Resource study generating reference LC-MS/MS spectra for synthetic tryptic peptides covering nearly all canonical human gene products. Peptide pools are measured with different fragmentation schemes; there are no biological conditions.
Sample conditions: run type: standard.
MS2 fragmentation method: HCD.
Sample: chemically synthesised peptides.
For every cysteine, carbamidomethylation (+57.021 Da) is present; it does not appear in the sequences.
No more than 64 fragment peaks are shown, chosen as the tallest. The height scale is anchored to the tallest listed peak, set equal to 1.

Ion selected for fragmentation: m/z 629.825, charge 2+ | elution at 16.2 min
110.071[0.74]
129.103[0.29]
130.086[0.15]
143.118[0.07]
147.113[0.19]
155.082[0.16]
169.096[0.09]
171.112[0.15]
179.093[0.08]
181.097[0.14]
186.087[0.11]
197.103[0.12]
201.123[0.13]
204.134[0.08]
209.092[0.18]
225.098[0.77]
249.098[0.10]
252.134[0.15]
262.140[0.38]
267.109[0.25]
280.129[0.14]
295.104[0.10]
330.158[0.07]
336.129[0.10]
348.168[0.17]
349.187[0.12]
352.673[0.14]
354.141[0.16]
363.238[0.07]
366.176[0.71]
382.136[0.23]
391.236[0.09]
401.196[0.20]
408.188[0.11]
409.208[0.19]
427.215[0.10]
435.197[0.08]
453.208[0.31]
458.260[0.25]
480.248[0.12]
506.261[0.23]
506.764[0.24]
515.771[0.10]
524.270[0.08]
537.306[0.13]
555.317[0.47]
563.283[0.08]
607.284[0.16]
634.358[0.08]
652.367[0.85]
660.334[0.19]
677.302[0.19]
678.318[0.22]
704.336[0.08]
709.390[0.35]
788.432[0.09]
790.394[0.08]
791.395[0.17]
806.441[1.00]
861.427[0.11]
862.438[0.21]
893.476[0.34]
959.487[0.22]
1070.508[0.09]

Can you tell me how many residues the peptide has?
Peptide length = 12 residues.

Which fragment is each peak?
imm. H = 110.071, y(1)-H2O = 129.103, y(1)-NH3 = 130.086, y(1) = 147.113, internal PG = 155.082, internal HS-CO = 197.103, a(2) = 201.123, internal HS = 225.098, internal EH-H2O = 249.098, internal PGP = 252.134, y(2) = 262.140, internal EH = 267.109, internal EHS-H2O = 336.129, b(3)-H2O = 348.168, internal PGPP = 349.187, b(7)++ = 352.673, internal EHS = 354.141, b(3) = 366.176, internal PPPV = 391.236, b(8)++ = 401.196, internal PPVD = 409.208, b(4)-H2O = 435.197, b(4) = 453.208, y(4) = 458.260, internal PPPVD = 506.261, y(10)-H2O++ = 506.764, y(10)++ = 515.771, y(5)-H2O = 537.306, y(5) = 555.317, b(6) = 607.284, y(6)-H2O = 634.358, y(6) = 652.367, b(7) = 704.336, y(7) = 709.390, y(8)-H2O = 788.432, y(8) = 806.441, y(9) = 893.476

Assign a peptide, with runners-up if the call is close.
- VEHSPGPPPVDK, probability 99%